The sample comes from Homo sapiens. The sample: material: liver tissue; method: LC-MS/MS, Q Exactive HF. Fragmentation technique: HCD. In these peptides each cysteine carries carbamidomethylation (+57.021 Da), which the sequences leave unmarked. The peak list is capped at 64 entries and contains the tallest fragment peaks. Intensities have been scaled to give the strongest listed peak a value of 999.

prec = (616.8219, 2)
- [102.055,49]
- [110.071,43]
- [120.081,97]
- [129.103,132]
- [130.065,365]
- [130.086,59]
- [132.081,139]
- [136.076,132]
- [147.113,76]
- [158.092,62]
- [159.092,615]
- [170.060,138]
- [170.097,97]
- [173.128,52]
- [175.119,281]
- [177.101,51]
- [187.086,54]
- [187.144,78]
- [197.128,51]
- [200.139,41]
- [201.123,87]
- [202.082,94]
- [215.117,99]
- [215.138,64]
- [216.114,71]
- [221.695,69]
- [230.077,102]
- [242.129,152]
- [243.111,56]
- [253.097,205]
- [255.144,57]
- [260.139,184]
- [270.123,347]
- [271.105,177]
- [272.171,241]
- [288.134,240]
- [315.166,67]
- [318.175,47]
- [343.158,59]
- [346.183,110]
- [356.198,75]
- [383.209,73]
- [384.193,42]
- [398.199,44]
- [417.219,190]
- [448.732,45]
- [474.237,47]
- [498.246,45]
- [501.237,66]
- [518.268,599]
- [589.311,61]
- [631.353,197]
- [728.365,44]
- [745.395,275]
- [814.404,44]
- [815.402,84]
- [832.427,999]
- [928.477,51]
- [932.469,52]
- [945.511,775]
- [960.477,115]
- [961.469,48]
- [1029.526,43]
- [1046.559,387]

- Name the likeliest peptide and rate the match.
  1. WTISNITAGNR, 99%

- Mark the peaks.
  y1-NH3	158.092
W immonium	159.092
internal IS-CO	173.128
y1	175.119
internal TI-CO	187.144
internal TI-H2O	197.128
internal IS	201.123
internal SN	202.082
internal TI	215.138
internal AGN	243.111
a2	260.139
b2-H2O	270.123
b2	288.134
internal ISN	315.166
y3	346.183
b3-H2O	383.209
y4	417.219
y5-NH3	501.237
y5	518.268
y6	631.353
y7-NH3	728.365
y7	745.395
y8-NH3	815.402
y8	832.427
y9-NH3	928.477
y9	945.511
y10-NH3	1029.526
y10	1046.559

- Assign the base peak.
  m/z 832.427 is y8: the last 8 residues (SNITAGNR), charge 1+.